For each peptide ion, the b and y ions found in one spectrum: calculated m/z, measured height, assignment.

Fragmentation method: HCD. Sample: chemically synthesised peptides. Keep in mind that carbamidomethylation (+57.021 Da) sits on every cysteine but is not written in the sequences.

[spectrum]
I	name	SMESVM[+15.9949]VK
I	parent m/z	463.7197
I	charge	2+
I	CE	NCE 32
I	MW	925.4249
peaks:
#1 147.11 : 8 (y1)
#2 219.08 : 32 (b2)
#3 246.18 : 10 (y2)
#4 348.12 : 5 (b3)
#5 393.22 : 23 (y3)
#6 420.20 : 2 (y7²⁺)
#7 492.29 : 13 (y4)
#8 579.32 : 54 (y5)
#9 708.36 : 100 (y6)
#10 839.40 : 3 (y7)

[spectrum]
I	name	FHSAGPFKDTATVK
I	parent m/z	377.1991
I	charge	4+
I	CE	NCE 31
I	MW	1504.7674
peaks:
#1 147.11 : 100 (y1)
#2 174.12 : 4 (y3²⁺)
#3 246.18 : 24 (y2)
#4 285.13 : 83 (b2)
#5 336.19 : 12 (y9³⁺)
#6 347.23 : 41 (y3)
#7 372.17 : 26 (b3)
#8 381.72 : 6 (y7²⁺)
#9 418.27 : 4 (y4)
#10 443.20 : 5 (b4)
#11 455.26 : 19 (y8²⁺)
#12 494.24 : 11 (b9²⁺)
#13 500.23 : 49 (b5)
#14 503.78 : 4 (y9²⁺)
#15 519.31 : 4 (y5)
#16 634.34 : 23 (y6)
#17 744.35 : 5 (b7)
#18 762.44 : 14 (y7)

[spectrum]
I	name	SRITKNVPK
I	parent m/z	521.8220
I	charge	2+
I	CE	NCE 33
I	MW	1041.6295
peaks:
#1 147.11 : 29 (y1)
#2 244.17 : 100 (y2)
#3 343.23 : 4 (y3)
#4 350.71 : 5 (b6²⁺)
#5 400.24 : 9 (b7²⁺)
#6 448.77 : 5 (b8²⁺)
#7 457.28 : 2 (y4)
#8 458.27 : 4 (b4)
#9 586.37 : 11 (b5)
#10 700.41 : 24 (b6)
#11 799.48 : 64 (b7)

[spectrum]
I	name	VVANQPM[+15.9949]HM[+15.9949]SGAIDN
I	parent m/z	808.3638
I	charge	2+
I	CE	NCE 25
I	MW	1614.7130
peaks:
#1 133.06 : 14 (y1)
#2 199.14 : 39 (b2)
#3 248.09 : 60 (y2)
#4 270.18 : 17 (b3)
#5 361.17 : 32 (y3)
#6 384.22 : 19 (b4)
#7 432.21 : 6 (y4)
#8 489.23 : 9 (y5)
#9 512.28 : 55 (b5)
#10 552.73 : 4 (y10²⁺)
#11 564.25 : 5 (b10²⁺)
#12 576.26 : 5 (y6)
#13 592.76 : 18 (b11²⁺)
#14 616.76 : 2 (y11²⁺)
#15 628.28 : 100 (b12²⁺)
#16 673.78 : 14 (y12²⁺)
#17 684.82 : 52 (b13²⁺)
#18 709.30 : 35 (y13²⁺)
#19 723.30 : 3 (y7)
#20 742.34 : 77 (b14²⁺)
#21 756.37 : 3 (b7)
#22 758.83 : 5 (y14²⁺)
#23 860.36 : 8 (y8)
#24 893.43 : 3 (b8)
#25 1007.39 : 2 (y9)
#26 1040.47 : 23 (b9)
#27 1104.44 : 79 (y10)
#28 1127.50 : 11 (b10)
#29 1184.52 : 9 (b11)
#30 1232.50 : 4 (y11)
#31 1255.56 : 45 (b12)
#32 1346.55 : 7 (y12)
#33 1368.64 : 23 (b13)
#34 1417.58 : 12 (y13)

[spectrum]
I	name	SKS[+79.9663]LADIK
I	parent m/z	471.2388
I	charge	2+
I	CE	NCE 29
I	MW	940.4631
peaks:
#1 147.11 : 34 (y1)
#2 216.13 : 38 (b2)
#3 260.20 : 100 (y2)
#4 375.22 : 6 (y3)
#5 383.13 : 2 (b3)
#6 427.72 : 5 (y7²⁺)
#7 446.26 : 9 (y4)
#8 559.34 : 12 (y5)
#9 567.25 : 3 (b5)
#10 682.28 : 26 (b6)
#11 726.34 : 18 (y6)
#12 795.36 : 2 (b7)

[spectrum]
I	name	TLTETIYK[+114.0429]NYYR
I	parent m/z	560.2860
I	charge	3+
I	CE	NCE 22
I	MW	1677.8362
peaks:
#1 175.12 : 2 (y1)
#2 215.14 : 23 (b2)
#3 316.19 : 2 (b3)
#4 338.18 : 4 (y2)
#5 429.22 : 4 (y5²⁺)
#6 445.23 : 3 (b4)
#7 501.25 : 4 (y3)
#8 510.75 : 10 (y6²⁺)
#9 546.28 : 1 (b5)
#10 567.29 : 2 (y7²⁺)
#11 615.29 : 13 (y4)
#12 617.81 : 12 (y8²⁺)
#13 659.36 : 1 (b6)
#14 682.34 : 7 (y9²⁺)
#15 732.86 : 100 (y10²⁺)
#16 789.40 : 4 (y11²⁺)
#17 857.43 : 6 (y5)
#18 1020.49 : 10 (y6)
#19 1133.57 : 2 (y7)
#20 1234.62 : 3 (y8)

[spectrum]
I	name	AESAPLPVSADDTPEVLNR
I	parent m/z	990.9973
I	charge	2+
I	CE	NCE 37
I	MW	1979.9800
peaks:
#1 175.12 : 18 (y1)
#2 201.09 : 40 (b2)
#3 288.12 : 31 (b3)
#4 289.16 : 11 (y2)
#5 359.16 : 8 (b4)
#6 402.25 : 18 (y3)
#7 456.21 : 9 (b5)
#8 501.31 : 25 (y4)
#9 569.29 : 3 (b6)
#10 630.36 : 3 (y5)
#11 706.85 : 12 (y13²⁺)
#12 727.41 : 50 (y6)
#13 763.40 : 1 (y14²⁺)
#14 828.46 : 92 (y7)
#15 943.48 : 40 (y8)
#16 1058.51 : 21 (y9)
#17 1129.55 : 21 (y10)
#18 1216.58 : 71 (y11)
#19 1315.65 : 14 (y12)
#20 1412.70 : 100 (y13)
#21 1525.79 : 7 (y14)
#22 1622.84 : 23 (y15)

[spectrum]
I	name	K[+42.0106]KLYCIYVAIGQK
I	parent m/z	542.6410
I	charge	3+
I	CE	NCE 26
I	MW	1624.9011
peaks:
#1 147.11 : 4 (y1)
#2 275.17 : 3 (y2)
#3 299.21 : 1 (b2)
#4 308.19 : 5 (y6²⁺)
#5 332.19 : 27 (y3)
#6 368.20 : 33 (b5²⁺)
#7 389.73 : 12 (y7²⁺)
#8 412.29 : 6 (b3)
#9 424.74 : 13 (b6²⁺)
#10 445.28 : 30 (y4)
#11 506.27 : 20 (b7²⁺)
#12 516.31 : 91 (y5)
#13 526.28 : 1 (y9²⁺)
#14 555.80 : 6 (b8²⁺)
#15 575.36 : 24 (b4)
#16 591.32 : 3 (b9²⁺)
#17 615.38 : 91 (y6)
#18 735.39 : 80 (b5)
#19 778.45 : 100 (y7)
#20 848.47 : 87 (b6)
#21 891.53 : 16 (y8)
#22 1011.53 : 31 (b7)
#23 1110.60 : 1 (b8)
#24 1181.64 : 5 (b9)

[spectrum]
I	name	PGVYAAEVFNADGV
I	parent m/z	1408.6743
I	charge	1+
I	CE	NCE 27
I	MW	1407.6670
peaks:
#1 155.08 : 4 (b2)
#2 254.15 : 14 (b3)
#3 417.21 : 18 (b4)
#4 475.21 : 6 (y5)
#5 488.25 : 22 (b5)
#6 559.29 : 29 (b6)
#7 622.28 : 5 (y6)
#8 688.33 : 100 (b7)
#9 721.35 : 4 (y7)
#10 787.40 : 80 (b8)
#11 850.39 : 4 (y8)
#12 934.47 : 39 (b9)
#13 992.47 : 4 (y10)
#14 1048.51 : 18 (b10)
#15 1119.55 : 29 (b11)
#16 1155.53 : 5 (y11)
#17 1234.57 : 36 (b12)

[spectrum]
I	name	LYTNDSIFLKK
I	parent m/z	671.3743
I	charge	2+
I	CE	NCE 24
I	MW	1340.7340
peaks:
#1 147.11 : 10 (y1)
#2 275.21 : 12 (y2)
#3 277.15 : 36 (b2)
#4 378.20 : 10 (b3)
#5 388.29 : 5 (y3)
#6 482.78 : 2 (y8²⁺)
#7 533.30 : 64 (y9²⁺)
#8 535.36 : 9 (y4)
#9 607.27 : 6 (b5)
#10 614.83 : 51 (y10²⁺)
#11 648.44 : 3 (y5)
#12 735.48 : 17 (y6)
#13 850.50 : 11 (y7)
#14 954.46 : 2 (b8)
#15 964.55 : 28 (y8)
#16 1065.59 : 100 (y9)
#17 1067.54 : 3 (b9)
#18 1195.64 : 3 (b10)

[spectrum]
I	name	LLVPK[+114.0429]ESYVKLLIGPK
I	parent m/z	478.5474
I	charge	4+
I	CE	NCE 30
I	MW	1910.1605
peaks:
#1 147.11 : 5 (y1)
#2 227.18 : 45 (b2)
#3 244.17 : 4 (y2)
#4 301.19 : 7 (y3)
#5 326.24 : 5 (b3)
#6 384.77 : 4 (y7²⁺)
#7 414.27 : 6 (y4)
#8 434.30 : 3 (y8²⁺)
#9 515.84 : 2 (y9²⁺)
#10 527.36 : 10 (y5)
#11 529.32 : 100 (y13³⁺)
#12 559.35 : 9 (y10²⁺)
#13 562.34 : 30 (y14³⁺)
#14 623.87 : 6 (y11²⁺)
#15 640.44 : 14 (y6)
#16 744.94 : 7 (y12²⁺)
#17 768.53 : 11 (y7)
#18 793.47 : 43 (y13²⁺)
#19 794.48 : 17 (b6)

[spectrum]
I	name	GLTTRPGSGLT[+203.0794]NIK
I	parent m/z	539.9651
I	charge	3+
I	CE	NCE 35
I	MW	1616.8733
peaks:
#1 147.11 : 53 (y1)
#2 171.11 : 34 (b2)
#3 260.20 : 31 (y2)
#4 272.16 : 9 (b3)
#5 374.24 : 15 (y3)
#6 414.22 : 2 (b9²⁺)
#7 470.76 : 4 (b10²⁺)
#8 529.31 : 22 (b5)
#9 623.34 : 100 (y10²⁺)
#10 673.87 : 2 (y11²⁺)
#11 683.38 : 2 (b7)
#12 724.39 : 10 (y12²⁺)
#13 770.42 : 14 (b8)
#14 827.44 : 9 (b9)
#15 940.52 : 18 (b10)
#16 1245.68 : 32 (y10)

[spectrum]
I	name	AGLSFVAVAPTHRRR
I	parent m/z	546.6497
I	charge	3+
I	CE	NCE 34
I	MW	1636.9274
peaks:
#1 129.07 : 5 (b2)
#2 175.12 : 45 (y1)
#3 242.15 : 13 (b3)
#4 312.69 : 1 (y4²⁺)
#5 329.18 : 10 (b4)
#6 331.22 : 2 (y2)
#7 411.74 : 8 (y6²⁺)
#8 447.26 : 16 (y7²⁺)
#9 476.25 : 3 (b5)
#10 496.80 : 29 (y8²⁺)
#11 532.32 : 100 (y9²⁺)
#12 575.32 : 1 (b6)
#13 581.85 : 87 (y10²⁺)
#14 655.38 : 46 (y11²⁺)
#15 698.90 : 63 (y12²⁺)
#16 745.42 : 1 (b8)
#17 755.44 : 4 (y13²⁺)
#18 783.95 : 5 (y14²⁺)
#19 822.48 : 1 (y6)